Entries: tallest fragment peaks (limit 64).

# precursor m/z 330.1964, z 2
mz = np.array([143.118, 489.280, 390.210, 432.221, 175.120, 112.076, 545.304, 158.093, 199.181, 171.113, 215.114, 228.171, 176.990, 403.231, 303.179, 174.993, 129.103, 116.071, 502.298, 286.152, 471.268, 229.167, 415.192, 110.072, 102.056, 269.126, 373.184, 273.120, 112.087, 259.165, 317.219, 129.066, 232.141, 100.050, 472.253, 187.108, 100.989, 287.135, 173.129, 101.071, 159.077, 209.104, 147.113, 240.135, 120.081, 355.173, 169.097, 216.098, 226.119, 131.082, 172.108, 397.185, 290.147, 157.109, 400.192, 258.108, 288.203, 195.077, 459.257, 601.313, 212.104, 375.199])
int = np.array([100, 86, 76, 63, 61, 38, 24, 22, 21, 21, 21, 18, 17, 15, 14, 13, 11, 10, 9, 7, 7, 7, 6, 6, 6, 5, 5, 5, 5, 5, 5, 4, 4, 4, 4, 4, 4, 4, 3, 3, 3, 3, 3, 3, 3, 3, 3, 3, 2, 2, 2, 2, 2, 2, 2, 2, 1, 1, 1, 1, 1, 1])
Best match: GIVSAGR [0.99]
PTMs: none | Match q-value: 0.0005 | Order not fixed by the main ion series: G1-I2
Matched peaks: y1 = 175.120, y2 = 232.141, y3 = 303.179, y4 = 390.210, y5 = 489.280, b2 = 171.113, y1-H2O = 157.109, y1-NH3 = 158.093, y2-NH3 = 215.114, y3-NH3 = 286.152, y4-NH3 = 373.184, y5-H2O = 471.268, y5-NH3 = 472.253, a2 = 143.118, internal-AG-CO = 101.071, internal-AG = 129.066, internal-SA-CO = 131.082, internal-SA = 159.077, internal-VS-H2O = 169.097, internal-VS = 187.108, internal-SAG = 216.098, Imm-R-NH3 = 112.087

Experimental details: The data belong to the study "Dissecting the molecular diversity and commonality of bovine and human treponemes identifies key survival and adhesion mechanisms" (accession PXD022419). Recorded for this sample: material: cell pellet. Proteolysis: trypsin. The data come from Q Exactive.